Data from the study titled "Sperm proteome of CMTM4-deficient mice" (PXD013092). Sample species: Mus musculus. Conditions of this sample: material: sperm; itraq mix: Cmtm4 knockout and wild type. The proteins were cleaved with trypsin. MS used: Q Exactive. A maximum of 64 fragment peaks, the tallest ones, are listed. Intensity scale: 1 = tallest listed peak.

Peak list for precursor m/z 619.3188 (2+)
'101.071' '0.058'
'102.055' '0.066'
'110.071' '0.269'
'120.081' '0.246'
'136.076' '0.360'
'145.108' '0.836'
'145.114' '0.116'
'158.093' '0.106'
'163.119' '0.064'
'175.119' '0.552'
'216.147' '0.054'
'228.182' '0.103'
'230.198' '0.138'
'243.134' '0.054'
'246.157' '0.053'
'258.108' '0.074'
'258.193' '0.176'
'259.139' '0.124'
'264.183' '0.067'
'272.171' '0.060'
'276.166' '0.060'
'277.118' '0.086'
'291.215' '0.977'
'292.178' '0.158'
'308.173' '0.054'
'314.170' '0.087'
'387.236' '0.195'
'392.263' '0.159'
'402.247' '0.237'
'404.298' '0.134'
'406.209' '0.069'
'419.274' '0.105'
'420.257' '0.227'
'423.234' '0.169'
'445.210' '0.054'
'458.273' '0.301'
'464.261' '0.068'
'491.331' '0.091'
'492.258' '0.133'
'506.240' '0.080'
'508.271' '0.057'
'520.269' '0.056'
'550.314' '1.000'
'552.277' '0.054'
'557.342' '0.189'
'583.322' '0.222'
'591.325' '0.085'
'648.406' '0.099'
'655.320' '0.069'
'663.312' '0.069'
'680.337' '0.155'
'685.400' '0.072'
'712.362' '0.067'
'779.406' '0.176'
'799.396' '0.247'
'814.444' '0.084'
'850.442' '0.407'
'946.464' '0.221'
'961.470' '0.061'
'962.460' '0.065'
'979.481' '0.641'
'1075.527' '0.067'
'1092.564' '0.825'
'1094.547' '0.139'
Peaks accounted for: y1 +K(itraq4) at 291.215, y2 +E at 420.257, y3 +Y at 583.322, y4 +E at 712.362, y5 +S at 799.396, y6 +F at 946.464, b1 +(itraq4)-F at 292.178, b4 +FSE at 655.320, y2-18 at 402.247, b3-18 at 508.271, a1 at 264.183, imm. E at 102.055, imm. F at 120.081, imm. Y at 136.076, tag ion at 145.108
Call: (itraq4)-FFSEYEK(itraq4) (0.99)
Modifications: an iTRAQ 4-plex tag on the N-terminus and an iTRAQ 4-plex tag on K7
Formula: C54[13C]6H84N10[15N]2O16
Calculated mass: 1236.6270 Da
Precursor mass error: -3.2 ppm
Protein: Calcium-binding protein 39 (Cab39, Q06138)
Taxon: Mus musculus
Observed mass: 1236.623 Da
Residues the ladder does not order: none